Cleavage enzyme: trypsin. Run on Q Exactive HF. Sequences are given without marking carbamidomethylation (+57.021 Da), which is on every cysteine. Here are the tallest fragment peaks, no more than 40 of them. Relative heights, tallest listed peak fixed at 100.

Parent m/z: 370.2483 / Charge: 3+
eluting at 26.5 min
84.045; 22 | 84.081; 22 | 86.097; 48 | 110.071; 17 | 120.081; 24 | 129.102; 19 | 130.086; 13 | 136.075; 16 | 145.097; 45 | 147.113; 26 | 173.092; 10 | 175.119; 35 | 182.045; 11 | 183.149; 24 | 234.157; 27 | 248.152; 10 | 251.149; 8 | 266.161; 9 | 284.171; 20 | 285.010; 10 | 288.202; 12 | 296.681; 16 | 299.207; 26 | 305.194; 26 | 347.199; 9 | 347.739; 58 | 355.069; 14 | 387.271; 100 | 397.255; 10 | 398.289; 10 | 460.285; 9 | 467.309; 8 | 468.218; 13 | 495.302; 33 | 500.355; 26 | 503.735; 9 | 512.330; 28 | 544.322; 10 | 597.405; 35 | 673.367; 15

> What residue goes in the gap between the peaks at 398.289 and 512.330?
They sit 114.041 apart, and that matches asparagine (N) (residue mass 114.043).

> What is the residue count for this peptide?
The peptide is 9 residues long.

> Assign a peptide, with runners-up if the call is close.
RKLNPIVLR (confident, 99%)

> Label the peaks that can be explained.
- 84.081: imm(K-NH3)
- 86.097: imm(L/I)
- 175.119: y1
- 248.152: b4-NH3++
- 288.202: y2
- 296.681: b5-NH3++
- 299.207: y5++
- 305.194: b5++
- 387.271: y3
- 398.289: b3
- 495.302: b4-NH3
- 500.355: y4
- 512.330: b4
- 597.405: y5

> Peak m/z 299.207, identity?
Ion: y5++. m/z: 299.207. Corresponds to the last 5 residues (PIVLR), charge 2+.

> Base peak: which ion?
The signal at m/z 387.271 is annotated y3: the last 3 residues (VLR), charge 1+.